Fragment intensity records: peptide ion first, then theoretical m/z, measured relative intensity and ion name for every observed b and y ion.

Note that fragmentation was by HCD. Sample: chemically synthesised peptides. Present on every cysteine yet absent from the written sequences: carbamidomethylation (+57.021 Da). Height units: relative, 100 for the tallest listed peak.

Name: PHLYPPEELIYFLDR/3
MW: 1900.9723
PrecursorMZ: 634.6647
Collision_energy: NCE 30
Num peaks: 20
175.119 18 y1+
290.146 7 y2+
304.663 7 b5++
348.203 6 b3+
403.230 16 y3+
413.727 3 y6++
417.711 6 b7++
482.232 27 b8++
511.266 16 b4+
538.774 19 b9++
550.298 44 y4+
608.319 13 b5+
696.364 5 y11++
705.372 5 b6+
713.362 100 y5+
826.446 33 y6+
834.414 11 b7+
939.530 9 y7+
963.457 41 b8+
1076.541 24 b9+

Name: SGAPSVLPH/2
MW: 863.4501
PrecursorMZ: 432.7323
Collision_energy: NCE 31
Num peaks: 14
145.061 52 b2+
156.077 52 y1+
216.098 15 b3+
253.130 100 y2+
313.151 1 b4+
325.187 75 y6++
360.706 1 y7++
366.214 15 y3+
400.183 1 b5+
465.282 9 y4+
499.251 1 b6+
552.314 27 y5+
649.367 27 y6+
720.404 1 y7+

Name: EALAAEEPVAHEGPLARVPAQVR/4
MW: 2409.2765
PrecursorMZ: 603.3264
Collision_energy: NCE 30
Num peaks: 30
175.119 4 y1+
201.087 44 b2+
314.171 13 b3+
385.208 4 b4+
456.245 2 b5+
477.272 5 y13+++
500.951 5 y14+++
533.974 2 y15+++
553.843 3 y10++
566.325 100 y16+++
570.336 2 y5+
582.354 19 y11++
609.339 12 y17+++
646.674 35 b19+++
646.875 18 y12++
652.353 36 y18+++
669.404 2 y6+
670.353 5 b20+++
676.032 96 y19+++
699.711 68 y20+++
715.405 31 y13++
737.406 14 y21+++
750.923 29 y14++
761.085 2 y22+++
800.458 10 y15++
848.984 84 y16++
913.505 13 y17++
969.508 2 b19++
978.026 8 y18++
1013.545 5 y19++

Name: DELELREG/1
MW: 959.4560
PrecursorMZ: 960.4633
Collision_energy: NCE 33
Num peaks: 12
205.082 2 y2+
245.077 45 b2+
358.161 43 b3+
361.183 13 y3+
474.267 100 y4+
487.203 49 b4+
600.288 6 b5+
603.310 4 y5+
716.394 50 y6+
756.389 27 b6+
845.436 100 y7+
885.431 11 b7+

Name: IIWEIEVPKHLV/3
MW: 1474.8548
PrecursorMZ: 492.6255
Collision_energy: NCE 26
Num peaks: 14
118.086 4 y1+
227.175 21 b2+
231.170 4 y2+
297.192 4 y5++
368.229 6 y3+
467.790 10 y8++
532.311 9 y9++
593.377 38 y5+
625.351 100 y10++
681.893 19 y11++
692.445 8 y6+
821.488 14 y7+
934.572 25 y8+
1063.615 9 y9+

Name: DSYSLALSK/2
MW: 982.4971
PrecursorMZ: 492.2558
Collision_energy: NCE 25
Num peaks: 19
147.113 4 y1+
203.066 31 b2+
234.145 13 y2+
266.179 1 y5++
309.695 1 y6++
347.229 9 y3+
366.130 3 b3+
391.226 24 y7++
418.266 19 y4+
434.742 3 y8++
453.162 4 b4+
531.350 26 y5+
566.246 1 b5+
618.382 100 y6+
637.283 2 b6+
750.367 1 b7+
781.445 73 y7+
837.399 1 b8+
868.477 2 y8+

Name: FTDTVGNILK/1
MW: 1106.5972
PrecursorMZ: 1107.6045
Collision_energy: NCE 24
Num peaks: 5
487.324 16 y4+
544.345 57 y5+
744.461 53 y7+
848.415 100 b8+
961.499 52 b9+

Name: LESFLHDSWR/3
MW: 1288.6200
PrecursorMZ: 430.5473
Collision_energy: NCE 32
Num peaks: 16
175.119 18 y1+
243.134 11 b2+
330.166 2 b3+
350.662 93 y5++
361.198 5 y2+
407.204 27 y6++
448.230 49 y3+
477.234 1 b4+
480.738 8 y7++
524.254 23 y8++
563.257 75 y4+
588.775 7 y9++
700.316 100 y5+
813.400 37 y6+
960.469 8 y7+
1047.501 1 y8+

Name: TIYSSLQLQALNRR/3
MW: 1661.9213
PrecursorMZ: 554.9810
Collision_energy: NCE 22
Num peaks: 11
175.119 1 y1+
215.139 12 b2+
378.202 1 b3+
435.767 1 y7++
465.234 1 b4+
499.796 1 y8++
556.338 1 y9++
599.854 3 y10++
643.370 12 y11++
724.902 100 y12++
781.444 1 y13++

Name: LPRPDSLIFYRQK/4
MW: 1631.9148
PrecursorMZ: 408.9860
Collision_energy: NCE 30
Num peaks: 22
147.113 12 y1+
211.144 2 b2+
216.140 2 y3++
275.171 1 y2+
297.672 3 y4++
333.682 8 b6++
371.206 25 y5++
390.224 3 b7++
422.900 1 y10+++
427.748 13 y6++
431.272 9 y3+
474.933 1 y11+++
484.290 1 y7++
507.284 38 y12+++
527.806 2 y8++
579.325 2 b5+
594.336 45 y4+
633.846 3 y10++
666.357 100 b6+
741.404 100 y5+
779.441 27 b7+
854.488 22 y6+

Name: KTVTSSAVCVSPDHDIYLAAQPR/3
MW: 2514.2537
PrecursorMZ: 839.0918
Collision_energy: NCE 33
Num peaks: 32
175.119 55 y1+
230.150 28 b2+
272.172 46 y2+
329.218 16 b3+
400.230 20 y3+
471.267 25 y4+
517.298 9 b5+
542.305 53 y5+
592.315 43 y10++
655.389 54 y6+
675.367 12 b7+
698.354 39 y12++
735.356 9 b14++
741.870 51 y13++
774.436 25 b8+
792.870 24 b15++
818.452 100 y7+
871.420 37 y15++
920.954 30 y16++
931.536 67 y8+
934.466 16 b9+
956.473 26 y17++
999.989 20 y18++
1033.535 11 b10+
1043.505 42 y19++
1046.563 59 y9+
1094.029 33 y20++
1143.563 30 y21++
1183.622 37 y10+
1194.087 17 y22++
1395.702 39 y12+
1482.734 20 y13+